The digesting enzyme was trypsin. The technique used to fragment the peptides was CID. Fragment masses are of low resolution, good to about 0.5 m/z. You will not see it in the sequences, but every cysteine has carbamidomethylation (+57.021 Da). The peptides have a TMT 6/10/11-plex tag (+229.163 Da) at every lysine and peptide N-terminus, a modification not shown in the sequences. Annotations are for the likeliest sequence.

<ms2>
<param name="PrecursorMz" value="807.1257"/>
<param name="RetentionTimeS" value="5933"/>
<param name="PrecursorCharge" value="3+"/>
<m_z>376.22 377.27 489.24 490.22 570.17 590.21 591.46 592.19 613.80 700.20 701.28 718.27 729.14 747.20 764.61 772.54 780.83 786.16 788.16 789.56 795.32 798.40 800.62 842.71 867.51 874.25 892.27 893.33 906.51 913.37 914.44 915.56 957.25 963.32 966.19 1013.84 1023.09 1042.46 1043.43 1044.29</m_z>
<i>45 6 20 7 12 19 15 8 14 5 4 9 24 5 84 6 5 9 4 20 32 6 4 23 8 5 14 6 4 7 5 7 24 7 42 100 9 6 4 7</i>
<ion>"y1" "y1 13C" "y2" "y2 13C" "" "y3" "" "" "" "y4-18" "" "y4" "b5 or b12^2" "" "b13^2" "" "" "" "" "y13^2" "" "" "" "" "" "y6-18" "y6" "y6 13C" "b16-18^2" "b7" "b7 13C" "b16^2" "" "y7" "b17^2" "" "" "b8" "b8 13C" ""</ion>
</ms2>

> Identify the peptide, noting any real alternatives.
MLALALAESAQQASSQTLK
Confidence in the match: 0.99
Close rivals: none close

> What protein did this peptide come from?
Rho GTPase-activating protein 32 (Arhgap32, Q811P8), residues 1044 to 1062.

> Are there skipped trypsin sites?
None were missed.